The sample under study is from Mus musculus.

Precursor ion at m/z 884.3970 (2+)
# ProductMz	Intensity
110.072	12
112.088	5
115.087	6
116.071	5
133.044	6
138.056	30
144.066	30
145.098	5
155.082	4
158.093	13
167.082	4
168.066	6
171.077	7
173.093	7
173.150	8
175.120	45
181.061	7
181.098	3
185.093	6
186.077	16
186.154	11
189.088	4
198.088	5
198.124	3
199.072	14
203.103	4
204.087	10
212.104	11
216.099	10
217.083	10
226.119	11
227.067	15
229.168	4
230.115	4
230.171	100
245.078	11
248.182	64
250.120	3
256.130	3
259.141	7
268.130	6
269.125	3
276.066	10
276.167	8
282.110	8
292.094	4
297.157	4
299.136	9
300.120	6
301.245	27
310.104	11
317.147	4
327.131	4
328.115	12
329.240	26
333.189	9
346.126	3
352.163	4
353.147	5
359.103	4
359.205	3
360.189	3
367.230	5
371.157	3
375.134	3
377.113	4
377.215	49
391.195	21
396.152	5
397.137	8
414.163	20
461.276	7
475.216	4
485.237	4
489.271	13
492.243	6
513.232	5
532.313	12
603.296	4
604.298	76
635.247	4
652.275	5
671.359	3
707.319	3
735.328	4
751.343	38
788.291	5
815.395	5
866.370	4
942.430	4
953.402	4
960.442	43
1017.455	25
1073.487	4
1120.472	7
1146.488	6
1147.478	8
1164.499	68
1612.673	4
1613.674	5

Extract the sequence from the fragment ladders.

The precursor has m/z 884.3970 and charge 2+, which gives a neutral mass of 1766.779 Da.

Reading from the C-terminal end, the y series starts at water plus a proton (19.018):
y1 175.120: +156.102 = R
y2 276.167: +101.047 = T
y3 377.215: +101.048 = T
y4 492.243: +115.028 = a mass that would fit D
y5 652.275: +160.032 = C(+57.02)
y6 751.343: +99.068 = V
y7 866.370: +115.027 = D
y8 953.402: +87.032 = S
y10 1164.499: +211.097 = possibly N + P (order not shown)
From the last y ion to the intact peptide (MH+): 603.29 = a gap of unknown composition

b ions read from the N-terminal end; the starting point is a proton (1.007):
b1 329.240: +328.233 = V with the terminal +229.16
b2 489.271: +160.031 = C(+57.02)
b3 604.298: +115.027 = D
b5 815.395: +211.097 = possibly N + P (order not shown)
b7 1017.455: +202.060 = possibly A + M, or D + S (order not shown)

Result: [TMT6plex]-VC[Carbamidomethyl]D{211.097}SDVC[Carbamidomethyl]{115.028}TTR, incomplete where a mass is shown.

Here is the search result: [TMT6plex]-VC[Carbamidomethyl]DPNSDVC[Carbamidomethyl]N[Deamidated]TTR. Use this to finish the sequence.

211.097 = PN (calculated 211.096)
115.028 = N[Deamidated] (calculated 115.027)
Its calculated mass is 1766.777 Da, and the precursor gives 1766.779.

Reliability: 0.99
Interpreted peaks: 112.09 [immonium R-NH3], 133.04 [immonium C(cam)], 158.09 [y1-NH3], 175.12 [y1], 230.17 [cleaved tag], 259.14 [y2-NH3], 276.17 [y2], 299.14 [internal PNS], 301.25 [a1], 327.13 [internal DPN], 329.24 [b1], 359.10 [internal C[Carbamidomethyl]N[Deamidated]T-H2O], 359.21 [y3-H2O], 360.19 [y3-NH3], 375.13 [internal DVC[Carbamidomethyl]], 377.11 [internal C[Carbamidomethyl]N[Deamidated]T], 377.22 [y3], 414.16 [internal DPNS], 461.28 [a2], 475.22 [y4-NH3], 489.27 [b2], 492.24 [y4], 513.23 [internal PNSDV], 604.30 [b3], 635.25 [y5-NH3], 652.28 [y5], 751.34 [y6], 815.40 [b5], 866.37 [y7], 953.40 [y8], 1017.46 [b7], 1146.49 [y10-H2O], 1147.48 [y10-NH3], 1164.50 [y10]